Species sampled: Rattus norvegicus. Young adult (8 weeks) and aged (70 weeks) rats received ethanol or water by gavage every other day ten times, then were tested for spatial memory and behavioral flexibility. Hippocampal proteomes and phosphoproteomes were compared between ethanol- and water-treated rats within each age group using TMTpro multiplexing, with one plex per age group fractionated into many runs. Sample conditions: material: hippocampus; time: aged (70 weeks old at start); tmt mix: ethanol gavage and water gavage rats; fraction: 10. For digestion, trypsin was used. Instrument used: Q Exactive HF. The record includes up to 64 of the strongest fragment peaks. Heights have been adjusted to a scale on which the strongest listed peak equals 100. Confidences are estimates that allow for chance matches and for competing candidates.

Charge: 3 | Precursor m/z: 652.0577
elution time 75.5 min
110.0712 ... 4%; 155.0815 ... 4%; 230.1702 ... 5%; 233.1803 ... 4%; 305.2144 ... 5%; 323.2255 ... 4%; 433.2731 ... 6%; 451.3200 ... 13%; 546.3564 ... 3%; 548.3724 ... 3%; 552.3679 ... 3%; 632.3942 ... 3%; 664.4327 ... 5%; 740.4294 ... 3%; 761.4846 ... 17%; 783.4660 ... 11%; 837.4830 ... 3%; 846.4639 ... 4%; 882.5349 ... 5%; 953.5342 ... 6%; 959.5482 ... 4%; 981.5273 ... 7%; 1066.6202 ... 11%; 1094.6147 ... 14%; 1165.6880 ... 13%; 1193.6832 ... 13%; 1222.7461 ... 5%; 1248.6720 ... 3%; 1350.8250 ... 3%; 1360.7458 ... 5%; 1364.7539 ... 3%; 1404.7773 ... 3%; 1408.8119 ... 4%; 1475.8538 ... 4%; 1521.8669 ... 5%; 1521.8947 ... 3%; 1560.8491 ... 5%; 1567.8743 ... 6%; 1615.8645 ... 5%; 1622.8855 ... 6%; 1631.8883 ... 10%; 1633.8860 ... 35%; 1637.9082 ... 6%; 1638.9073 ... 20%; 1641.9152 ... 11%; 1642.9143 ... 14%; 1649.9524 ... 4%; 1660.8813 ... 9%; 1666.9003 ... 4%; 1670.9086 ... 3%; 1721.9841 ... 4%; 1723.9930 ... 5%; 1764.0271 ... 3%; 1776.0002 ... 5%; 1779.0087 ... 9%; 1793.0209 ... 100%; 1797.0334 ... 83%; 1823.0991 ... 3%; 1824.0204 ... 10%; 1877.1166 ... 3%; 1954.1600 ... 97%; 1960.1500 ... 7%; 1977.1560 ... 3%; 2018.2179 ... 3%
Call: unidentified
Precursor neutral mass: 1953.151 Da